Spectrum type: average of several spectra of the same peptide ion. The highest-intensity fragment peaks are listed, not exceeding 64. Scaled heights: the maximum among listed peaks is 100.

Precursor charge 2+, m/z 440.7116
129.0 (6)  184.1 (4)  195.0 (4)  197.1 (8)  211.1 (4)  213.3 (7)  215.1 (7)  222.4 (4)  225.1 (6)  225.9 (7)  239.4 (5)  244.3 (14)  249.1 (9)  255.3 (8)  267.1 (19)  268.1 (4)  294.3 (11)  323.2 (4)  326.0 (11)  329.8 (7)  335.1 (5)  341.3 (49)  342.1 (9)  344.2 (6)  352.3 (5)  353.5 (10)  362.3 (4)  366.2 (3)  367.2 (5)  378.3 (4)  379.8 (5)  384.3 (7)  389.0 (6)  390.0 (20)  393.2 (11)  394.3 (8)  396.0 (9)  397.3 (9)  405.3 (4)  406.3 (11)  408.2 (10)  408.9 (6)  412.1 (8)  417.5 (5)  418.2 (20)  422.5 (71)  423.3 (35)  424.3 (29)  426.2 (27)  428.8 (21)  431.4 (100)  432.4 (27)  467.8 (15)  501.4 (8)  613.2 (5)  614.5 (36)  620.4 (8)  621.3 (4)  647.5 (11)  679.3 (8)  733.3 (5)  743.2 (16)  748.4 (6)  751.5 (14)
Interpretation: HESDAPPK, 99%
Formula: C37H57N11O14
Theoretical neutral mass: 879.4086 Da
Bonds covered: 5 of 7
Interpreted peaks: 244.3 [y2] | 249.1 [b2-H2O] | 267.1 [b2] | 323.2 [y3-H2O] | 341.3 [y3] | 412.1 [y4] | 431.4 [precursor-H2O^2] | 614.5 [y6] | 743.2 [y7]

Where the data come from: Sample: Gallus gallus. The fragmentation method was CID. Fragment masses are of low resolution, good to about 0.5 m/z.